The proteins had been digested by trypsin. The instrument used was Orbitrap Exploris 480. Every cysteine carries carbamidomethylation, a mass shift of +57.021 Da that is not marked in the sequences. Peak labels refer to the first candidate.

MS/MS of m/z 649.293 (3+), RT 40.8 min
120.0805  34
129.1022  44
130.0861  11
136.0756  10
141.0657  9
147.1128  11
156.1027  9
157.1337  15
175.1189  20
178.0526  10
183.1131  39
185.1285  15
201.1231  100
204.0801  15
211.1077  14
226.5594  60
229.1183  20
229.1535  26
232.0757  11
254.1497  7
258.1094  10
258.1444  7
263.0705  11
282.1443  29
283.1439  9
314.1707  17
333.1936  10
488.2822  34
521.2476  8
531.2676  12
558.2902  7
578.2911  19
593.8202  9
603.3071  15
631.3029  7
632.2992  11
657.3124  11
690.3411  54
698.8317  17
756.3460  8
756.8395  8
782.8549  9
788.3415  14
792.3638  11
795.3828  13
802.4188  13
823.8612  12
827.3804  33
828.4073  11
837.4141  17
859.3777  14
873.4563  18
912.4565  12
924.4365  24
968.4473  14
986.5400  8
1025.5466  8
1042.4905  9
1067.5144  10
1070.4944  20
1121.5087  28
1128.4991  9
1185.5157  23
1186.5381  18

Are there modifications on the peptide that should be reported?
Yes. To be listed: oxidation on M6 and oxidation on M10.

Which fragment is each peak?
y1 at 175.1189; y4 at 488.2822; y5 at 603.3071; y6 at 690.3411; y7 at 837.4141; y8 at 924.4365; y10 at 1128.4991; y11 at 1185.5157; y12^2 at 657.3124; y14^2 at 788.3415; y15^2 at 823.8612; y16^2 at 859.3777; b2 at 229.1183; y14-64^2 at 756.3460; y16-64^2 at 827.3804; b2-18 at 211.1077; b3-18 at 282.1443; a2 at 201.1231; internal AAD at 258.1094; internal ALE at 314.1707; immonium F at 120.0805

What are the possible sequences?
- EVAADM[+15.9949]KGGM[+15.9949]SFSDALER, 0.99

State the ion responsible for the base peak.
At m/z 201.1231 the ion is a2, which denotes the first 2 residues (EV), charge 1+, minus CO.

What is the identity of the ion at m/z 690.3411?
Peak at m/z 690.3411, assigned y6: the last 6 residues (SDALER), charge 1+.